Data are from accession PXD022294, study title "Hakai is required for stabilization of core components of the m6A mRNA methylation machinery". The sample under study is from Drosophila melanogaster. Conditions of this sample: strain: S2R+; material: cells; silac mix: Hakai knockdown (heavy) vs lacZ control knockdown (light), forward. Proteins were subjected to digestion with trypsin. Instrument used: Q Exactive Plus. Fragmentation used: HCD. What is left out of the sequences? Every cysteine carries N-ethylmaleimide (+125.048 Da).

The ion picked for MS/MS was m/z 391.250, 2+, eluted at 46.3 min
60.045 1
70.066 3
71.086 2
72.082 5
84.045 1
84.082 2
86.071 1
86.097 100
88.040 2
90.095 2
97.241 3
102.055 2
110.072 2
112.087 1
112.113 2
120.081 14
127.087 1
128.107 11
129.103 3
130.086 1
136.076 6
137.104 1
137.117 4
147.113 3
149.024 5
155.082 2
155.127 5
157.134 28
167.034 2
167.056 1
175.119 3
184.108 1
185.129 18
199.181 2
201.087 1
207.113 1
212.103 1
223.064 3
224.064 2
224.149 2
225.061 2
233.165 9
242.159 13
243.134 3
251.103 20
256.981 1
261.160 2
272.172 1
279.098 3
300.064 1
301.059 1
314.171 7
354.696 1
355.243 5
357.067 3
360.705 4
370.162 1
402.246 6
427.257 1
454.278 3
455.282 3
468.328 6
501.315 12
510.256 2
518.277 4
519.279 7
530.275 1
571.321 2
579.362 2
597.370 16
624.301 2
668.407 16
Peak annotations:
- 155.127: y1 +K[+8.0142]
- 242.159: y2 +S
- 355.243: y3 +I
- 468.328: y4 +L
- 597.370: y5 +E
- 668.407: y6 +A
- 185.129: b2 +LA
- 314.171: b3 +E
- 427.257: b4 +L
- 137.117: y1-18
- 224.149: y2-18
- 579.362: y5-18
- 157.134: a2
- 201.087: int(AE)
- 243.134: int(EL)
- 60.045: immonium S
- 84.045: immonium E-18
- 86.097: immonium L/I
- 102.055: immonium E
Interpretation: LAELISK[+8.0142] - high
Molecular formula: C29[13C]6H64N6[15N]2O11
Explained intensity: 56%
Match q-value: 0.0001
Order not shown by the fragments: none